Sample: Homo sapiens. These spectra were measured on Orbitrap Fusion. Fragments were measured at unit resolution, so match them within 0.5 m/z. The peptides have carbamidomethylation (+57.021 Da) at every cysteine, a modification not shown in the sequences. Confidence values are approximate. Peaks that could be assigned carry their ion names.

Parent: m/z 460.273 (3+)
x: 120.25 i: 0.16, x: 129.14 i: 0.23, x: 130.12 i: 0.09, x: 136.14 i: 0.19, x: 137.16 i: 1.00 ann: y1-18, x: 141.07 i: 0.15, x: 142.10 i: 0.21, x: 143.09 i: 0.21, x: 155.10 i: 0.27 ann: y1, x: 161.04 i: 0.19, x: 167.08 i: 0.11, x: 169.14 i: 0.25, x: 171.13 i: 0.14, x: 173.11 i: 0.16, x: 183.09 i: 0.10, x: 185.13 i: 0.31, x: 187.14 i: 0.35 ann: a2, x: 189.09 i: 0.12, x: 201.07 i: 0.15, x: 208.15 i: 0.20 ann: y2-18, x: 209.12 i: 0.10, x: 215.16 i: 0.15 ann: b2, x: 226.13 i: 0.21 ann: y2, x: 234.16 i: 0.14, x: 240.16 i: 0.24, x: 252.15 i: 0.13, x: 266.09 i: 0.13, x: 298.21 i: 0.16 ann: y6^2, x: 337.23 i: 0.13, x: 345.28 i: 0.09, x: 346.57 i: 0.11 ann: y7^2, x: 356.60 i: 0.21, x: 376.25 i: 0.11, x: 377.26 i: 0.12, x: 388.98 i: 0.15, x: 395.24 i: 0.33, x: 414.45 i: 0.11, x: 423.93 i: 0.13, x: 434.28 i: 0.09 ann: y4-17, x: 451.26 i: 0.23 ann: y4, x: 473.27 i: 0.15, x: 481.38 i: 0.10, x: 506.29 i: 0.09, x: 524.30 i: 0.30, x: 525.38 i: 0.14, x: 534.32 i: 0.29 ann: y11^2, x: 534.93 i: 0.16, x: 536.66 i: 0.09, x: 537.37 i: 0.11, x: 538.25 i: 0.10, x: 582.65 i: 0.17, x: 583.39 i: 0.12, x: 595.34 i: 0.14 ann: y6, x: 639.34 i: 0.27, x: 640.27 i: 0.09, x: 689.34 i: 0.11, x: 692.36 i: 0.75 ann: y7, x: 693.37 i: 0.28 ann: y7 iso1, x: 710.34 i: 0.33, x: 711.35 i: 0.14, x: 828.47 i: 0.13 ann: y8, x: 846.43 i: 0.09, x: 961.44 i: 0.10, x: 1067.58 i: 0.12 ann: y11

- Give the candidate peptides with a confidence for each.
  ITPPAAK(+8)PGSPQAK(+8)
How sure: 99%

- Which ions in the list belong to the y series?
  y1, y2, y4, y6, y7, y8 and y11.

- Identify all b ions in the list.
  b2.